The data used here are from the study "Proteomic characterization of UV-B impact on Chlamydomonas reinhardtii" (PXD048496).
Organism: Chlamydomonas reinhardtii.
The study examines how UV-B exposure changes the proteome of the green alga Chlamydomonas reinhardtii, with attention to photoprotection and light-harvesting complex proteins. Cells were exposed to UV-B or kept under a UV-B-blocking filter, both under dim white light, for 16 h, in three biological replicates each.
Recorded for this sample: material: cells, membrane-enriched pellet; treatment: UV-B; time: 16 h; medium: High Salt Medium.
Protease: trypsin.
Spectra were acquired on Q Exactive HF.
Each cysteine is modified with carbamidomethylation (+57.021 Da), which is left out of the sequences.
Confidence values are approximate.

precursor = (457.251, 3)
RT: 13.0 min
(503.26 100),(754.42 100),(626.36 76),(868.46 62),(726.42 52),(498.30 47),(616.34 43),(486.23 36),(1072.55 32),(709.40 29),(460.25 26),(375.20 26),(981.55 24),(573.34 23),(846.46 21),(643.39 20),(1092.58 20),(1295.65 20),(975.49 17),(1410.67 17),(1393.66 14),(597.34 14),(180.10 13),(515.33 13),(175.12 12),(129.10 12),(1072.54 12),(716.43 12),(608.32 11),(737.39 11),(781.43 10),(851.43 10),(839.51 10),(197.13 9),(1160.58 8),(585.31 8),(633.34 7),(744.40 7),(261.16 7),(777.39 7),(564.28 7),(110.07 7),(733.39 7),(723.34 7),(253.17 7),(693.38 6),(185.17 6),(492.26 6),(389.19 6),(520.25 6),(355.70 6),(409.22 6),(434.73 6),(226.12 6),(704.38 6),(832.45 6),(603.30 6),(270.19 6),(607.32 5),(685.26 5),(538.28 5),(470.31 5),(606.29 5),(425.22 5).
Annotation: 110.07 immonium H, 129.10 y1-H2O, 197.13 b2-CH4SO, 261.16 y2, 355.70 y6(2+), 389.19 b3, 434.73 y8(2+), 460.25 y4, 573.34 y5, 781.43 y7, 851.43 y8-NH3, 868.46 y8, 981.55 y9, 1092.58 y10-NH3
Leading candidate: IM(+15.99)QISAHLAQNK
Probability: 90%
PTMs: oxidation on M2
Intensity explained: 20%
Bonds covered: 7 of 11
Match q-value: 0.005
Protein match: 30S ribosomal protein S15 (CHLRE_06g264300v5, A8HWZ8)
Neutral mass: 1368.731 Da
Residues the ladder does not order: I1-Q3, A9-Q10, N11-K12